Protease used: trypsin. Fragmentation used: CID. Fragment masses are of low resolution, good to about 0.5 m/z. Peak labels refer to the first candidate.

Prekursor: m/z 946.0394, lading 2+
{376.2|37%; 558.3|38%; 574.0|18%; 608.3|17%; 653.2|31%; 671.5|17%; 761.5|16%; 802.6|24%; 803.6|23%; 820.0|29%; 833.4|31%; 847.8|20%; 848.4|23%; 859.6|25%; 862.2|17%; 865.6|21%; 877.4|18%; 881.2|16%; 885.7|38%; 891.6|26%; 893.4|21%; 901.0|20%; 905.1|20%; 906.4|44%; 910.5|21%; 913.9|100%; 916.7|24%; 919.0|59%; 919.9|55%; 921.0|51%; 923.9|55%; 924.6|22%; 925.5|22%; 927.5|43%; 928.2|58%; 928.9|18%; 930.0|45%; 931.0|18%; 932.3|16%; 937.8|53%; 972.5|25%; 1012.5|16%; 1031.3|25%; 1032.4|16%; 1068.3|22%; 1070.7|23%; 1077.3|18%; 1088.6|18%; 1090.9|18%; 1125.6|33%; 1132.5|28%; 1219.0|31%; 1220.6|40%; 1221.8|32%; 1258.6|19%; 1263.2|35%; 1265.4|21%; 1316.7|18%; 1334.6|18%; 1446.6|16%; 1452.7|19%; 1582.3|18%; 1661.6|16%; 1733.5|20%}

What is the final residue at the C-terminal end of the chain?
Lysine (K).

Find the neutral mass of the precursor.
The value is 1890.064 Da, the product of (m/z − 1.00728) and 2.

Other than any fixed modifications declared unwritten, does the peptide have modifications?
Yep: a TMT 6/10/11-plex tag on the N-terminus and a TMT 6/10/11-plex tag on K14.

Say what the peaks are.
376.2 [y1]; 558.3 [b3]; 761.5 [y5]; 937.8 [precursor-17^2]; 972.5 [b7]; 1012.5 [b8-17]; 1220.6 [y10]; 1258.6 [b10]; 1316.7 [y11-17]

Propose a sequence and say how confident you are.
1) (tmt)-NTLIMGLGTQGAEK(tmt), 0.99

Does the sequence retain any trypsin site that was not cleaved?
No missed sites.

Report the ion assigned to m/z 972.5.
That peak, m/z 972.5, is b7: the first 7 residues (NTLIMGL), charge 1+.

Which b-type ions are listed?
b3, b7 and b10.